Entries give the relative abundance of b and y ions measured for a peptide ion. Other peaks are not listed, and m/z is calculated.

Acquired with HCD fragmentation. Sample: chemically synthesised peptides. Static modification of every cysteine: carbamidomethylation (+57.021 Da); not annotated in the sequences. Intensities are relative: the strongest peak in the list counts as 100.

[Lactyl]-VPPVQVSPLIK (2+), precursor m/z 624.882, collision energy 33
147.113 [16.0] y1
172.097 [1.2] b1
260.197 [9.5] y2
269.150 [3.3] b2
366.202 [0.5] b3
373.281 [0.8] y3
392.750 [0.7] y7²⁺
470.334 [9.6] y4
490.811 [13.0] y9²⁺
539.337 [100.0] y10²⁺
557.366 [6.1] y5
656.434 [5.7] y6
784.493 [11.5] y7
883.561 [7.0] y8
980.614 [21.6] y9
1077.667 [4.4] y10

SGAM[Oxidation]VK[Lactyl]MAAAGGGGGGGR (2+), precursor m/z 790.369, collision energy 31
145.061 [9.5] b2
175.119 [55.7] y1
216.098 [14.4] b3
289.162 [1.5] y3
363.133 [38.2] b4
403.205 [6.0] y5
462.202 [15.1] b5
559.772 [11.2] y13²⁺
574.269 [35.4] y8
609.306 [4.0] y14²⁺
645.306 [40.2] y9
646.292 [6.4] b15²⁺
662.318 [41.1] b6
716.343 [50.8] y10
787.381 [50.5] y11
918.421 [100.0] y12
1006.470 [3.3] b10
1118.537 [59.3] y13
1217.606 [16.0] y14

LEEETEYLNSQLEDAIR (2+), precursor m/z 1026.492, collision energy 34
175.119 [100.0] y1
243.134 [63.3] b2
288.203 [17.2] y2
359.240 [63.1] y3
372.177 [32.4] b3
474.267 [28.7] y4
603.310 [24.8] y5
716.394 [27.0] y6
931.484 [56.8] y8
1045.527 [87.5] y9
1158.611 [63.3] y10
1321.675 [45.2] y11
1450.717 [21.4] y12

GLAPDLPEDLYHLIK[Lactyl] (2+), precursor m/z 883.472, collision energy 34
110.071 [12.4] imm. H
171.113 [48.1] b2
242.150 [14.6] b3
339.203 [2.0] b4
454.230 [6.9] b5
567.314 [4.0] b6
600.319 [27.5] y9²⁺
656.861 [5.2] y10²⁺
762.901 [5.4] y12²⁺
1102.578 [11.2] y8
1199.631 [100.0] y9
1312.715 [12.7] y10
1427.742 [9.3] y11
1524.794 [13.6] y12

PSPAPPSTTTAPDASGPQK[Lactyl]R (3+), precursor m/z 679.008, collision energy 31
175.119 [33.3] y1
185.092 [44.7] b2
282.145 [7.5] b3
300.677 [16.4] y4²⁺
329.188 [8.3] y5²⁺
353.182 [53.1] b4
372.704 [4.4] y6²⁺
375.235 [11.0] y2
408.222 [6.1] y7²⁺
450.235 [14.3] b5
465.736 [4.4] y8²⁺
503.294 [2.3] y3
514.262 [68.0] y9²⁺
547.287 [3.1] b6
549.781 [12.7] y10²⁺
600.304 [0.6] y11²⁺
600.346 [31.1] y4
634.320 [9.8] b7
657.368 [54.0] y5
701.352 [1.7] y13²⁺
735.367 [8.0] b8
744.400 [52.6] y6
793.394 [7.8] y15²⁺
815.437 [50.5] y7
836.415 [9.1] b9
841.921 [29.6] y16²⁺
930.464 [27.0] y8
930.952 [1.5] b19²⁺
937.463 [4.4] b10
1008.500 [17.3] b11
1027.517 [100.0] y9
1098.554 [14.8] y10
1199.601 [4.3] y11

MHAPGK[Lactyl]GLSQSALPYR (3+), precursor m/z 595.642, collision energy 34
175.119 [38.4] y1
218.121 [6.1] y3²⁺
269.107 [38.5] b2
338.182 [7.7] y2
340.144 [43.7] b3
347.671 [4.6] b6²⁺
376.181 [13.7] b7²⁺
432.723 [5.2] b8²⁺
435.235 [76.3] y3
476.239 [7.8] b9²⁺
548.319 [45.0] y4
619.356 [48.1] y5
694.334 [16.2] b6
706.388 [100.0] y6
751.356 [50.0] b7
834.447 [34.4] y7
864.440 [25.9] b8
921.479 [47.0] y8
951.472 [7.6] b9
1091.584 [6.4] y10
1237.599 [4.6] b12

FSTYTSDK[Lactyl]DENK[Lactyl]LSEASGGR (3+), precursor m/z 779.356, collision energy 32
175.119 [16.9] y1
232.140 [1.9] y2
235.108 [2.6] b2
289.162 [11.2] y3
332.156 [0.8] y7²⁺
336.155 [3.7] b3
376.194 [19.6] y4
388.698 [1.5] y8²⁺
447.231 [29.8] y5
488.757 [1.9] y9²⁺
499.219 [2.3] b4
545.778 [0.4] y10²⁺
559.238 [7.6] b9²⁺
576.274 [21.2] y6
600.266 [3.0] b5
663.306 [100.0] y7
776.390 [35.6] y8
780.839 [5.9] b12²⁺
802.325 [5.0] b7
880.897 [1.3] b14²⁺
976.506 [3.1] y9
980.937 [1.7] b16²⁺
1081.474 [0.2] b19²⁺
1090.549 [5.0] y10
1117.468 [0.5] b9
1219.591 [2.2] y11
1246.511 [0.5] b10
1360.554 [1.5] b11

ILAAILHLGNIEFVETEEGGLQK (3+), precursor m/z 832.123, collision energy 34
147.113 [26.8] y1
227.175 [77.2] b2
275.171 [17.1] y2
298.213 [26.9] b3
316.174 [4.5] y6²⁺
369.250 [23.1] b4
388.255 [13.3] y3
445.277 [22.5] y4
482.334 [12.8] b5
502.298 [62.4] y5
508.816 [11.4] b10²⁺
565.358 [8.2] b11²⁺
595.418 [5.4] b6
629.880 [7.3] b12²⁺
631.341 [45.0] y6
732.477 [27.1] b7
760.384 [36.9] y7
845.561 [25.2] b8
861.431 [99.8] y8
902.582 [9.0] b9
990.474 [100.0] y9
1016.625 [56.3] b10
1089.542 [49.0] y10
1129.709 [29.9] b11
1134.597 [11.8] y21²⁺
1191.139 [5.5] y22²⁺
1236.611 [45.4] y11
1258.752 [84.8] b12
1365.653 [15.4] y12
1405.820 [26.4] b13
1504.889 [8.8] b14
1649.802 [11.5] y15

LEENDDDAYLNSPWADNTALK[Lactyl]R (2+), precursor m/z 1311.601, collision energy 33
175.119 [25.9] y1
375.235 [19.6] y2
559.356 [20.8] y4
660.404 [18.7] y5
774.447 [46.8] y6
960.511 [33.2] y8
1243.643 [100.0] y10
1330.675 [62.7] y11
1444.718 [43.7] y12
1557.802 [57.3] y13
1720.865 [18.8] y14

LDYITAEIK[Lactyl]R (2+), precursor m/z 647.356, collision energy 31
175.119 [42.8] y1
229.118 [24.5] b2
375.235 [4.9] y2
392.182 [34.6] b3
395.227 [0.6] y6²⁺
451.769 [1.9] y7²⁺
488.319 [14.9] y3
505.266 [1.1] b4
617.362 [24.7] y4
688.399 [39.1] y5
789.446 [100.0] y6
902.531 [27.6] y7
1065.594 [12.7] y8
1180.621 [8.2] y9

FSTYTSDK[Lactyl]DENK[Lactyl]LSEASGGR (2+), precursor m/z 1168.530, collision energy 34
175.119 [13.2] y1
232.140 [5.3] y2
235.108 [5.8] b2
289.162 [20.0] y3
336.155 [8.0] b3
376.194 [36.5] y4
447.231 [50.0] y5
576.274 [22.3] y6
600.266 [3.3] b5
663.306 [100.0] y7
776.390 [51.9] y8
976.506 [15.0] y9
1090.549 [41.5] y10
1219.591 [37.1] y11
1334.618 [58.8] y12
1360.554 [4.9] b11
1534.734 [32.4] y13
1649.761 [20.1] y14
1736.793 [33.0] y15
1837.841 [22.7] y16

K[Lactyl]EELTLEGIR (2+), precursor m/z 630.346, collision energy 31
175.119 [87.5] y1
288.203 [12.0] y2
294.179 [0.5] y5²⁺
330.166 [53.3] b2
344.703 [3.7] y6²⁺
345.224 [28.3] y3
459.209 [56.1] b3
474.267 [42.5] y4
543.290 [8.2] b9²⁺
572.293 [14.6] b4
587.351 [21.1] y5
673.340 [5.0] b5
688.399 [73.9] y6
801.483 [38.1] y7
915.467 [3.1] b7
930.525 [100.0] y8
972.488 [1.2] b8
1059.568 [39.3] y9